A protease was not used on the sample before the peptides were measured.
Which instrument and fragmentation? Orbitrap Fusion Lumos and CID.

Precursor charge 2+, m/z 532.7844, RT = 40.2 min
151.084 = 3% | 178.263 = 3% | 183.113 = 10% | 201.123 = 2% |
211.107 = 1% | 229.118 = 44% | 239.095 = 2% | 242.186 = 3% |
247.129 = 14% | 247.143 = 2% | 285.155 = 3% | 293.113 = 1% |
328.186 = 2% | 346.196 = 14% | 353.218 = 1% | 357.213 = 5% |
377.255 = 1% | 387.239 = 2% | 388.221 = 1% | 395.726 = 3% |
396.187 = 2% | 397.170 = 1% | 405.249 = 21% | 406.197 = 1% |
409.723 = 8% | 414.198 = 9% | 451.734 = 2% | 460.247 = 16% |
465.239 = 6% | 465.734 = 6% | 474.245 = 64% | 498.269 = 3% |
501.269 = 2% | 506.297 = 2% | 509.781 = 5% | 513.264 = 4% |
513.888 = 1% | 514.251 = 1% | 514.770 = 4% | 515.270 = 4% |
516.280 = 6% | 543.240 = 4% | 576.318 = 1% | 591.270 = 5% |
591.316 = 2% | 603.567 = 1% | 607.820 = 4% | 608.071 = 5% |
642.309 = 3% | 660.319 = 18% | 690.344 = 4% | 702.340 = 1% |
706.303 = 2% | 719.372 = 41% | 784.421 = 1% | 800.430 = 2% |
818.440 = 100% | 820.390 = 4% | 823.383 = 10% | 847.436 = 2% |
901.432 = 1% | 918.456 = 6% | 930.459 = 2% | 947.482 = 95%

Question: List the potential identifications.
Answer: KIYEGQVEV
Est. probability: 0.99

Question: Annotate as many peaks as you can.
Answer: 247.13: y_2; 346.20: y_3; 660.32: y_6; 823.38: y_7; 242.19: b_2; 405.25: b_3; 591.32: b_5; 719.37: b_6; 818.44: b_7; 409.72: b_7²⁺; 947.48: b_8; 474.25: b_8²⁺; 229.12: y_2-H2O; 328.19: y_3-H2O; 513.26: y_5-H2O; 514.25: y_5-NH3; 642.31: y_6-H2O; 918.46: y_8-H2O; 387.24: b_3-H2O; 388.22: b_3-NH3; 516.28: b_4-H2O; 702.34: b_6-NH3; 800.43: b_7-H2O; 930.46: b_8-NH3; 465.24: b_8-H2O²⁺; 465.73: b_8-NH3²⁺; 377.26: a_3; 285.16: int. GQV; 293.11: int. YE; 406.20: int. IYE; 414.20: int. EGQV

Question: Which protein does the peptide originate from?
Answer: Large ribosomal subunit protein uL18 (RPL5, P46777), residues 117 to 125.